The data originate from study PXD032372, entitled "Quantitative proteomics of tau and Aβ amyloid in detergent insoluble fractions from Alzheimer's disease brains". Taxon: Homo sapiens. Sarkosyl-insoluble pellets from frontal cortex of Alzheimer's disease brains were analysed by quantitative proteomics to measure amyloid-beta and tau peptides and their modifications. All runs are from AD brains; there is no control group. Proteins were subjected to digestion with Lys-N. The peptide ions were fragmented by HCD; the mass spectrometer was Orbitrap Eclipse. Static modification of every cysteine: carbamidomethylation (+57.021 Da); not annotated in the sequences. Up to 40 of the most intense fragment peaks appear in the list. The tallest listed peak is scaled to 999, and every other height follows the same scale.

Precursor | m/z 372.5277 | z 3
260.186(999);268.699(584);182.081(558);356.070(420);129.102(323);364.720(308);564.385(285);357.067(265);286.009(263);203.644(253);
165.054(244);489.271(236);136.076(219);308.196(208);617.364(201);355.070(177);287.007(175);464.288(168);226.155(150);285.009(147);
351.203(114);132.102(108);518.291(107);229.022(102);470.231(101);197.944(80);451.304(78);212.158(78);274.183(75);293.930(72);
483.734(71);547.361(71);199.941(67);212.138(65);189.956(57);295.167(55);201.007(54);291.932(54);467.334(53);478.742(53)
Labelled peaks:
132.102,y1
518.291,y4
470.231,b4
483.734,b8-H2O++
Top hit: KDEPQRETL - 90%
Modifications: none
Elemental formula: C46H78N14O18
Theoretical neutral mass: 1114.5619 Da
Explained intensity: 5%
Cleavages seen: 3 of 8
Species: Homo sapiens
Order not shown by the fragments: K1-P4, R6-T8